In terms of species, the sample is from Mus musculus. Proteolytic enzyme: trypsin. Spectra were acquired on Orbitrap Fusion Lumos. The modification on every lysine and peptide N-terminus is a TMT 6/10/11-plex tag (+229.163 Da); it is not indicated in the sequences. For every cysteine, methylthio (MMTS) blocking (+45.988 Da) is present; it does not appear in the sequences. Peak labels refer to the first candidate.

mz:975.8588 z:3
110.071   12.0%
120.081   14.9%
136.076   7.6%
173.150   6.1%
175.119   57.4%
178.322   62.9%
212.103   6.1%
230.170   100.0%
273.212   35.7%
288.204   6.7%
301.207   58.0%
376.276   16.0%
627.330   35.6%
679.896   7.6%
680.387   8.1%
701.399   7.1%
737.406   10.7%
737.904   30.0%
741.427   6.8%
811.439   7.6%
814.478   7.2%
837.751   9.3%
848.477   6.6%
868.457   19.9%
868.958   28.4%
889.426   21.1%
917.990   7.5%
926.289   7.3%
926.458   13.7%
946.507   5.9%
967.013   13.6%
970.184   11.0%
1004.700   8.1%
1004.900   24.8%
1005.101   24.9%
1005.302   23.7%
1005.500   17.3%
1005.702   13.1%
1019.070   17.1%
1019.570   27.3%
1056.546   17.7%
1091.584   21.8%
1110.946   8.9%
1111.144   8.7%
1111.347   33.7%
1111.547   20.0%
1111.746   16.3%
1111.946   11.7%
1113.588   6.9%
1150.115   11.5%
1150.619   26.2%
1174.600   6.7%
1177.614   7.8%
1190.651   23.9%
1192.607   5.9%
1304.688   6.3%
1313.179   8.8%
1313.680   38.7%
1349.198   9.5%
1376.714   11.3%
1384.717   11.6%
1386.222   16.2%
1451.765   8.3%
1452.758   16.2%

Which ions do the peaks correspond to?
175.12 = y1 +R | 701.40 = y6 | 814.48 = y7 +I | 1091.58 = y10 +GGY | 1190.65 = y11 +V | 1304.69 = y12 +N | 1451.77 = y13 +F | 1019.07 = y16++ +LKD | 1150.12 = y18++ +FN(deam) | 1313.18 = y21++ +PND | 301.21 = b1 +A | 627.33 = b4 +PND | 889.43 = b6 +FN(deam) | 680.39 = b8++ +LK | 737.90 = b9++ +D | 811.44 = b10++ +F | 868.46 = b11++ +N | 917.99 = b12++ +V | 946.51 = b13++ +G | 1056.55 = b15++ +GY | 273.21 = a1 | 970.18 = prec-NH3+++ | 120.08 = immonium F | 136.08 = immonium Y | 230.17 = intact tag | 868.96 = b11++ isotope | 1019.57 = y16++ isotope | 1150.62 = y18++ isotope

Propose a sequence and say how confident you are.
APNDFN(deam)LKDFNVGGYIQAVLDR
Confidence in the match: near certain, 98%

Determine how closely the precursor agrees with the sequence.
Calculation gives m/z 975.8552, hence an error of +3.7 ppm.

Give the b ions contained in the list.
b1, b4, b6, b8, b9, b10, b11, b12, b13 and b15.

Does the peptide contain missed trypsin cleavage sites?
The sequence shows 1: after K8.